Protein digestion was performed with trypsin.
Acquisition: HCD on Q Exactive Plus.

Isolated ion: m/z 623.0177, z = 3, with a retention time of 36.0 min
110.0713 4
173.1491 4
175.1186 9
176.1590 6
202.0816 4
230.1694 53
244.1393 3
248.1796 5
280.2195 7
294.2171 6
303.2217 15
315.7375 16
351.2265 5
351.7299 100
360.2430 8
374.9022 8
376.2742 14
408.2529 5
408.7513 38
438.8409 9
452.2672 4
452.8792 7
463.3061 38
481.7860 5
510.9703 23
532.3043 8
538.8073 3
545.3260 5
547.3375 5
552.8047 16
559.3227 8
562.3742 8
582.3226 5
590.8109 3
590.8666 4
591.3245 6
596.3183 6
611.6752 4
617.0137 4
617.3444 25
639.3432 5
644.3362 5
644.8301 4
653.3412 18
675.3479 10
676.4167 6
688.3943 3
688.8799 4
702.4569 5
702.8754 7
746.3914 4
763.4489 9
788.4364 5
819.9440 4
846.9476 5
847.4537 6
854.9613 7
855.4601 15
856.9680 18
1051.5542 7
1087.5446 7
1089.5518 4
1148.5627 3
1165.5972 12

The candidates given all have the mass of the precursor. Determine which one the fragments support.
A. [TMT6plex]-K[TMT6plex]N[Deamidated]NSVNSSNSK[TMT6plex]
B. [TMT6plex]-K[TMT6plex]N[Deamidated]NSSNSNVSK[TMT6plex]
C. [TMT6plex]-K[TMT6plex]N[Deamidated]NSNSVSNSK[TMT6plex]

It is B, [TMT6plex]-K[TMT6plex]N[Deamidated]NSSNSNVSK[TMT6plex].

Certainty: 99%
Labelled peaks: 376.2742 [y1+], 463.3061 [y2+], 562.3742 [y3+], 676.4167 [y4+], 763.4489 [y5+], 1051.5542 [y8+], 1165.5972 [y9+], 294.2171 [b1++], 702.4569 [b2+], 351.7299 [b2++], 408.7513 [b3++], 452.2672 [b4++], 552.8047 [b6++], 596.3183 [b7++], 653.3412 [b8++], 702.8754 [b9++], 746.3914 [b10++], 1148.5627 [y9-NH3+], 644.3362 [b8-H2O++], 644.8301 [b8-NH3++], 617.0137 [parent-H2O+++], 617.3444 [parent-NH3+++], 202.0816 [NS internal], 230.1694 [whole tag]